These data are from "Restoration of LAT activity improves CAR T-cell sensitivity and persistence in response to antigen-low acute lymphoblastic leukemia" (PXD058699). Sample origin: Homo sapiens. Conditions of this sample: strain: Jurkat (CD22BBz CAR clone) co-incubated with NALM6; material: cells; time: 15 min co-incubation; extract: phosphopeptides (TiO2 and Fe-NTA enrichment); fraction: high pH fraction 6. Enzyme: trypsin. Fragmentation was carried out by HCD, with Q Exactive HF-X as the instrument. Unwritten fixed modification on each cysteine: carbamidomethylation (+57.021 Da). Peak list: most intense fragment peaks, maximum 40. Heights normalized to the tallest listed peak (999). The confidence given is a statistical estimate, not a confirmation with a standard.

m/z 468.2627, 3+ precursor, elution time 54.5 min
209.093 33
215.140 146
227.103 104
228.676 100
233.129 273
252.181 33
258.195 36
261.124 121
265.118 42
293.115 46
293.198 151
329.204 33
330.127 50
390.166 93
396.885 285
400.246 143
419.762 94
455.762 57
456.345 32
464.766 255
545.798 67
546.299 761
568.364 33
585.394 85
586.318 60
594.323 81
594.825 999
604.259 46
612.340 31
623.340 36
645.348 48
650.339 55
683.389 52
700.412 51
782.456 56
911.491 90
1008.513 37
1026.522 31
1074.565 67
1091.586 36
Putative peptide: LTPYEVDELR(+6.02)R(+6.02), high
PTMs: a heavy SILAC label on R10 and a heavy SILAC label on R11 | Formula: C49[13C]12H99N17O20 | Precursor mass error: +0.6 ppm | Intensity explained: 85% | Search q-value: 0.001 | Protein: Probable ATP-dependent RNA helicase DDX17 (DDX17, Q92841) | Residues: 144-154 | Organism: Homo sapiens | Order not fixed by the main ion series: L9-R11
Peak annotations:
m/z 594.825: y9++
m/z 546.299: y8++
m/z 396.885: y9+++
m/z 233.129: PY-CO internal
m/z 464.766: y7++
m/z 293.198: y4++
m/z 215.140: b2
m/z 400.246: y6++
m/z 261.124: PY internal
m/z 228.676: y3++
m/z 390.166: PYE internal
m/z 911.491: y7-NH3
m/z 585.394: y4
m/z 1074.565: y8-NH3
m/z 586.318: y9-NH3++
m/z 455.762: y7-H2O++
m/z 782.456: y6-NH3
m/z 683.389: y5-NH3
m/z 700.412: y5
m/z 645.348: y10++
m/z 293.115: YE internal
m/z 604.259: PYEVD internal
m/z 265.118: YE-CO internal
m/z 1091.586: y8
m/z 568.364: y4-NH3
m/z 456.345: y3